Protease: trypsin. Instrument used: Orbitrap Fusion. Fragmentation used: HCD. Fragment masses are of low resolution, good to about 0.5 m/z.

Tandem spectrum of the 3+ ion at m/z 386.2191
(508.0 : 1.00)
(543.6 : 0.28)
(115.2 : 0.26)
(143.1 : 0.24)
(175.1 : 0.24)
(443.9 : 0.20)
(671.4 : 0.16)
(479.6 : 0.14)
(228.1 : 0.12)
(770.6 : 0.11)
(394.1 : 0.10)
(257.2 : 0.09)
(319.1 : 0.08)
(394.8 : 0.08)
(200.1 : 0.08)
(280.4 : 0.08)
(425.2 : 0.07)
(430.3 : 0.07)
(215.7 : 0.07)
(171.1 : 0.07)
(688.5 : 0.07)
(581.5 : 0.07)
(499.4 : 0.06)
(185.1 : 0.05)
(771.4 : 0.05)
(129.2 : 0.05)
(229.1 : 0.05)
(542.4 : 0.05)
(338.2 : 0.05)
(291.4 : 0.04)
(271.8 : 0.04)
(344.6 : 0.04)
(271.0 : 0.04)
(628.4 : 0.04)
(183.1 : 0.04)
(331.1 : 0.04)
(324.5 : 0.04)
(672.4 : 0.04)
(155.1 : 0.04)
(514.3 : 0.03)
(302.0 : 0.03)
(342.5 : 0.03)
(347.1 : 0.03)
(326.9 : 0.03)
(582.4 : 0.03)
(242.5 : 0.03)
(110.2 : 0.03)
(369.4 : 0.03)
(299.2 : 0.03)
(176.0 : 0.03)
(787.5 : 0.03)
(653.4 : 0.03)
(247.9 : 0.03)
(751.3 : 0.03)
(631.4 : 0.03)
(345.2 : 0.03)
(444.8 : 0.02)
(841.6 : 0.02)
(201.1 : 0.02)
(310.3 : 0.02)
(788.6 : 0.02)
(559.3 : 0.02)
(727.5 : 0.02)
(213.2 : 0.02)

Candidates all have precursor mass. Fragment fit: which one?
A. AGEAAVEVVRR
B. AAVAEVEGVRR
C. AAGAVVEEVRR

Candidate C.

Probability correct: 0.99
What each peak is: 508.0: y9++; 543.6: y10++; 115.2: a2; 143.1: b2; 175.1: y1; 443.9: y7++; 671.4: y5-NH3; 479.6: y8++; 394.1: y6++; 200.1: b3; 430.3: y3; 688.5: y5; 672.4: y5-NH3 13C; 787.5: y6; 559.3: y4